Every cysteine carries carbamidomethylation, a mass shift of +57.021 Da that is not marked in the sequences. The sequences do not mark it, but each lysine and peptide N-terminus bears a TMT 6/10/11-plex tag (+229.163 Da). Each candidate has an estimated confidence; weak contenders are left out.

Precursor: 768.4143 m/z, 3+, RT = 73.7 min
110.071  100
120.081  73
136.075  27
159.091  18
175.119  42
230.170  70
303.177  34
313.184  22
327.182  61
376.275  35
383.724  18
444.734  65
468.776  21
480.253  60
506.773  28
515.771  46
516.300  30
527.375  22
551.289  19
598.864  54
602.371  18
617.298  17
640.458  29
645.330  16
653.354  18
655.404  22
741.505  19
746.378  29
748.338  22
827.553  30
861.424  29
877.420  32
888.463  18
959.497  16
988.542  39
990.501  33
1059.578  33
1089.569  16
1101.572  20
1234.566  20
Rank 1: ALLLTNTLGCGVLMAAGDGAR
Reliability: 90%
Close rivals: n/a
Modified residues: only the fixed ones | Molecular formula: C95[13C]4H172N27[15N]O30S2 | Theoretical neutral mass: 2302.2340 Da | Precursor error: -5.6 ppm
Peak assignments:
110.071  100 none
120.081  73 none
136.075  27 none
159.091  18 none
175.119  42 y1
230.170  70 whole tag
303.177  34 y3
313.184  22 none
327.182  61 none
376.275  35 none
383.724  18 none
444.734  65 none
468.776  21 none
480.253  60 none
506.773  28 none
515.771  46 none
516.300  30 none
527.375  22 b3
551.289  19 none
598.864  54 none
602.371  18 none
617.298  17 y7
640.458  29 b4
645.330  16 none
653.354  18 none
655.404  22 none
741.505  19 b5
746.378  29 none
748.338  22 y8
827.553  30 none
861.424  29 y9
877.420  32 none
888.463  18 none
959.497  16 none
988.542  39 none
990.501  33 none
1059.578  33 none
1089.569  16 none
1101.572  20 none
1234.566  20 y13

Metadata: The biological material was derived from Mus musculus. Tissue-resolved proteome and N-glycoproteome atlas of adult male and female C57BL/6N mice across many tissues. Each tissue was analysed as a TMT 11-plex set of five males and five females plus a pooled reference. Sample details: strain: C57BL/6N; sex: male and female mixed in TMT set. Digestion protease: trypsin. Spectra from Orbitrap Exploris 240, fragmentation method HCD.